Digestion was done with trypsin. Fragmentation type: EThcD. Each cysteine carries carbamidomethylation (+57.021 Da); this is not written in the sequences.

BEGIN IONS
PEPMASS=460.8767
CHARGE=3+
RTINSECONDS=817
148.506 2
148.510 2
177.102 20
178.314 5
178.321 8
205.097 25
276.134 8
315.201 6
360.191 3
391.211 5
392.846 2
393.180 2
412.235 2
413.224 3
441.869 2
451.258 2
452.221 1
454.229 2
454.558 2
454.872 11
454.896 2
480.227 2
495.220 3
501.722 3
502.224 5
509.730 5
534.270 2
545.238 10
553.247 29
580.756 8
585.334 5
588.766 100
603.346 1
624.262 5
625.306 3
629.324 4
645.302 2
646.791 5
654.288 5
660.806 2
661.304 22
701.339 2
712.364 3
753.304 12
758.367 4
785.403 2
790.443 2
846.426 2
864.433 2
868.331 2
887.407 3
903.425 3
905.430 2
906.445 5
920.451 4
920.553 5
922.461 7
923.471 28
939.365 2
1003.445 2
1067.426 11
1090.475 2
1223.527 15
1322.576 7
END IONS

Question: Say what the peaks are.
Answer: 903.425 y7, 452.221 y7²⁺, 509.730 y8²⁺, 553.247 y9²⁺, 588.766 y10²⁺, 392.846 y10³⁺, 441.869 y11³⁺, 315.201 z2, 629.324 z5, 758.367 z6, 887.407 z7, 501.722 z8²⁺, 545.238 z9²⁺, 580.756 z10²⁺, 654.288 z11²⁺, 205.097 b2, 276.134 b3, 495.220 c5, 624.262 c6, 753.304 c7, 868.331 c8, 939.365 c9, 1067.426 c10, 1223.527 c11, 1003.445 z8+H, 1090.475 z9+H, 177.102 a2, 454.872 parent-H2O³⁺, 393.180 y10³⁺+i

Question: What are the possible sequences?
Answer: GFASDEEDAQRR (0.99)